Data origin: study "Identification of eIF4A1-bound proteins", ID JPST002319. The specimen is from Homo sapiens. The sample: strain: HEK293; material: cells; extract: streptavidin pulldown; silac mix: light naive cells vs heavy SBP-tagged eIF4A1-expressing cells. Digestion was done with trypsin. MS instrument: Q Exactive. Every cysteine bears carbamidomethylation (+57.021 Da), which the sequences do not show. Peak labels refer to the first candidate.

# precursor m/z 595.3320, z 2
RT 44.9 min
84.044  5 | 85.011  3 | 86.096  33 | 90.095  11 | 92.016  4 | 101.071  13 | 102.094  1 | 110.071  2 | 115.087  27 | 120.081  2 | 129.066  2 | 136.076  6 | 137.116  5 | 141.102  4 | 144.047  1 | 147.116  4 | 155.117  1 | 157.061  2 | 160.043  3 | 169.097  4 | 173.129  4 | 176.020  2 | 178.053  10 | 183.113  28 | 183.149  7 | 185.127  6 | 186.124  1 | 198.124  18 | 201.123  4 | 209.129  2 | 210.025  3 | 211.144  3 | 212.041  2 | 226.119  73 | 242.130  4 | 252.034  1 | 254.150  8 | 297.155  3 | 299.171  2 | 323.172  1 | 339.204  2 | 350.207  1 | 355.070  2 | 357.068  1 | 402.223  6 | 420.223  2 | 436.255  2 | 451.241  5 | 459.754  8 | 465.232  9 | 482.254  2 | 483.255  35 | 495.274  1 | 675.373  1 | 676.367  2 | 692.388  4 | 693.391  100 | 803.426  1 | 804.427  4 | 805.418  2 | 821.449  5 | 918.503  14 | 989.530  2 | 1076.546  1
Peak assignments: {"y1 +R(+10)": 185.127, "y2 +N": 299.171, "y4 +PS": 483.255, "y6 +PI": 693.391, "y7 +Q": 821.449, "y8 +P": 918.503, "y8^2": 459.754, "y9^2 +A": 495.274, "b2 +IS": 201.123, "y6-17": 676.367, "y7-17": 804.427, "y7-18^2": 402.223, "y8-17^2": 451.241, "b2-18": 183.113, "b3-18": 254.150, "a2": 173.129, "internal AP-28": 141.102, "internal AP": 169.097, "internal PI-28": 183.149, "internal PQ-28": 198.124, "internal PI": 211.144, "internal PQ": 226.119, "internal APQ": 297.155, "internal PQP": 323.172, "internal QPI": 339.204, "internal PQPI": 436.255, "immonium Q-17": 84.044, "immonium L/I": 86.096, "immonium Q": 101.071}
Suggested sequence: ISAPQPIPSNR(+10) 99%
PTMs: a heavy SILAC label on R11; Molecular formula: C45[13C]6H86N12[15N]4O16; Theoretical neutral mass: 1188.6490 Da; Matched intensity: 76%; Bonds covered: 7 of 10; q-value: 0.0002; Neutral mass: 1188.649 Da; Order taken from the database: I1-S2, P6-I7, P8-S9